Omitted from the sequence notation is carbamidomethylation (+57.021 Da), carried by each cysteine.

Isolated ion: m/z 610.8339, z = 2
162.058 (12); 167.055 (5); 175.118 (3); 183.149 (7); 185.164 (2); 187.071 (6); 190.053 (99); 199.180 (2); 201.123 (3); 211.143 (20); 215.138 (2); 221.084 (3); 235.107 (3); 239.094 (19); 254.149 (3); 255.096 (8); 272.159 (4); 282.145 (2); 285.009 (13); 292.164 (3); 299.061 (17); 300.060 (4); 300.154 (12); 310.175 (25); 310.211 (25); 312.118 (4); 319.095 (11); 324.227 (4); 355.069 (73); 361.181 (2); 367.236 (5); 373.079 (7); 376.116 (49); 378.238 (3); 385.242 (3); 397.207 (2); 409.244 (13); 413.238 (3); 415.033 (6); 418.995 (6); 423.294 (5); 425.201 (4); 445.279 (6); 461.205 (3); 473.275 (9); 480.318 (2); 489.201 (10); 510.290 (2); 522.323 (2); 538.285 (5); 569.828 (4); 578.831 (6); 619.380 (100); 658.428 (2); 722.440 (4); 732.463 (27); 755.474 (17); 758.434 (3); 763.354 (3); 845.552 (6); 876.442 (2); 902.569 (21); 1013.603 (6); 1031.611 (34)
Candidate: [Acetyl]-M[Oxidation]EGLIPLVYK (99%)
Mods: acetylation on the N-terminus and oxidation on M1
Molecular formula: C57H93N11O16S
Error: +0.8 ppm
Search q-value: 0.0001
Peak identities:
162.058 (12) "a1"; 167.055 (5) "unassigned"; 175.118 (3) "unassigned"; 183.149 (7) "IP-CO internal"; 185.164 (2) "unassigned"; 187.071 (6) "EG internal"; 190.053 (99) "b1"; 199.180 (2) "unassigned"; 201.123 (3) "unassigned"; 211.143 (20) "IP internal"; 215.138 (2) "unassigned"; 221.084 (3) "unassigned"; 235.107 (3) "unassigned"; 239.094 (19) "unassigned"; 254.149 (3) "unassigned"; 255.096 (8) "b2-CH4SO"; 272.159 (4) "unassigned"; 282.145 (2) "EGL-H2O internal"; 285.009 (13) "unassigned"; 292.164 (3) "y2-H2O"; 299.061 (17) "unassigned"; 300.060 (4) "unassigned"; 300.154 (12) "EGL internal"; 310.175 (25) "y2"; 310.211 (25) "PLV internal"; 312.118 (4) "b3-CH4SO"; 319.095 (11) "b2"; 324.227 (4) "LIP internal"; 355.069 (73) "unassigned"; 361.181 (2) "unassigned"; 367.236 (5) "unassigned"; 373.079 (7) "unassigned"; 376.116 (49) "b3"; 378.238 (3) "unassigned"; 385.242 (3) "unassigned"; 397.207 (2) "unassigned"; 409.244 (13) "y3"; 413.238 (3) "EGLI internal"; 415.033 (6) "unassigned"; 418.995 (6) "unassigned"; 423.294 (5) "IPLV internal"; 425.201 (4) "b4-CH4SO"; 445.279 (6) "unassigned"; 461.205 (3) "a4"; 473.275 (9) "PLVY internal"; 480.318 (2) "unassigned"; 489.201 (10) "b4"; 510.290 (2) "unassigned"; 522.323 (2) "y4"; 538.285 (5) "b5-CH4SO"; 569.828 (4) "unassigned"; 578.831 (6) "p-CH4SO++"; 619.380 (100) "y5"; 658.428 (2) "unassigned"; 722.440 (4) "unassigned"; 732.463 (27) "y6"; 755.474 (17) "unassigned"; 758.434 (3) "unassigned"; 763.354 (3) "unassigned"; 845.552 (6) "y7"; 876.442 (2) "unassigned"; 902.569 (21) "y8"; 1013.603 (6) "y9-H2O"; 1031.611 (34) "y9"

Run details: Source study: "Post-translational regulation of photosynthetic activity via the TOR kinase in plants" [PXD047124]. Derived from Nicotiana benthamiana. Recorded for this sample: material: leaf; treatment: biotin labelling; extract: streptavidin enrichment of biotinylated proteins. Protease for the digest: trypsin. Fragmentation was carried out by HCD, with Q Exactive as the instrument.